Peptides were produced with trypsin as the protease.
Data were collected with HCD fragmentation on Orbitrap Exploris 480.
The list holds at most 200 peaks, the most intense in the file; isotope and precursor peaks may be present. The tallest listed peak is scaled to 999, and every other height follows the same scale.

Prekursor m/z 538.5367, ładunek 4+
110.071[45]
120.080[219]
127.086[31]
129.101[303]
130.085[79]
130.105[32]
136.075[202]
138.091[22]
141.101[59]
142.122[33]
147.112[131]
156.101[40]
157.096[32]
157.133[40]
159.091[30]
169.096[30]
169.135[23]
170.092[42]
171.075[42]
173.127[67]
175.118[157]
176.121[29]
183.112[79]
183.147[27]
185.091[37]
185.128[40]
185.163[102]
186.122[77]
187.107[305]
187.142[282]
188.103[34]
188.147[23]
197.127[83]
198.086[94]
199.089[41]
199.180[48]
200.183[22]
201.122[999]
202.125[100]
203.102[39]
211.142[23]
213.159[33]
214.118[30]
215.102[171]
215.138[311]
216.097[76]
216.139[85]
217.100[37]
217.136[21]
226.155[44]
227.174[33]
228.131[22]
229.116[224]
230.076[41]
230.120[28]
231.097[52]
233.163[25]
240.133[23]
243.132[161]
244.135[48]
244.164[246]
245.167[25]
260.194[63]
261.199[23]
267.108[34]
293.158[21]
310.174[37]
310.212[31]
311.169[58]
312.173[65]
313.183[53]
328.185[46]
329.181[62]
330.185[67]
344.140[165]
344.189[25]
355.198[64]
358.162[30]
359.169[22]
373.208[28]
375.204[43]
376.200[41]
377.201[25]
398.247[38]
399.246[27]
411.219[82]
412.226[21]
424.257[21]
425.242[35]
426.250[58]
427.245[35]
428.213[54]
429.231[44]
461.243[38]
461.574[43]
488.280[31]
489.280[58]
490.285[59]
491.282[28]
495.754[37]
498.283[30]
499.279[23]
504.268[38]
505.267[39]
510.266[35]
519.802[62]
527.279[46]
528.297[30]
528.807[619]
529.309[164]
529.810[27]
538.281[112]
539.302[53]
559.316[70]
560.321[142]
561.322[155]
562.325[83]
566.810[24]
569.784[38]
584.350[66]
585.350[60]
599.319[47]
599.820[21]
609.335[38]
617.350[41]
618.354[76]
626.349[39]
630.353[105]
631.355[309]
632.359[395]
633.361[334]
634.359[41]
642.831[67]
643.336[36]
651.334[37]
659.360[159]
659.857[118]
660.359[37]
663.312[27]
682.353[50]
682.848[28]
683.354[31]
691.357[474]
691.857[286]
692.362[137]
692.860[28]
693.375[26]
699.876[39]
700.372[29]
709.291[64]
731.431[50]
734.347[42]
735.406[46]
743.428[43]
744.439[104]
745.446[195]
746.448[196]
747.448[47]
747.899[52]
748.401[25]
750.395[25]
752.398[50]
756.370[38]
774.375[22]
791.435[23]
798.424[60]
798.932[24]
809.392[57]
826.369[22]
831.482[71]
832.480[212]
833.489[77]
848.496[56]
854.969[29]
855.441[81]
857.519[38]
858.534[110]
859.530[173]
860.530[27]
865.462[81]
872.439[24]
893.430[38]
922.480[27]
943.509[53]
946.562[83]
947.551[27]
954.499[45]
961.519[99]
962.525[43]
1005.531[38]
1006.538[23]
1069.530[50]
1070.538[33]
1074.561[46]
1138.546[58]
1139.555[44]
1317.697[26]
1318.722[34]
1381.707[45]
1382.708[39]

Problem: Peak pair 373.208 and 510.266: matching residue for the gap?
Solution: It works out to 137.058, which fits histidine (H) (residue mass 137.059).

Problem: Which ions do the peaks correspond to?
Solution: 147.112 y1, 244.164 y2, 373.208 y3, 187.107 y3(2+), 510.266 y4, 609.335 y5, 756.370 y6, 855.441 y7, 1069.530 y9, 642.831 y11(2+), 1381.707 y12, 691.357 y12(2+), 461.243 y12(3+), 747.899 y13(2+), 798.424 y14(2+), 854.969 y15(2+), 229.116 b2, 344.140 b3, 599.319 b11(2+), 129.101 y1-H2O, 130.085 y1-NH3, 226.155 y2-H2O, 355.198 y3-H2O, 791.435 y7-CH4SO, 1005.531 y9-CH4SO, 659.360 y12-CH4SO(2+), 682.353 y12-H2O(2+), 201.122 a2, 313.183 int. PSK, 328.185 int. LDV, 428.213 int. PSKD, 429.231 int. DVIT, 527.279 int. PSKDV, 626.349 int. PSKDVV, 110.071 Imm-H, 130.105 y1-H2O M+1, 202.125 a2 M+1, 230.120 b2 M+1, 245.167 y2 M+1, 461.574 y12(3+) M+1, 599.820 b11(2+) M+1, 643.336 y11(2+) M+1, 659.857 y12-CH4SO(2+) M+1, 660.359 y12-CH4SO(2+) M+2, 691.857 y12(2+) M+1, 692.362 y12(2+) M+2, 692.860 y12(2+) M+3, 748.401 y13(2+) M+1, 798.932 y14(2+) M+1, 1006.538 y9-CH4SO M+1, 1070.538 y9 M+1, 1382.708 y12 M+1

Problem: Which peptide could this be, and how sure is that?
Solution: DLDVITIPSKDVVM(+15.99)VHEPK
Conf.: 0.99
Other candidates: n/a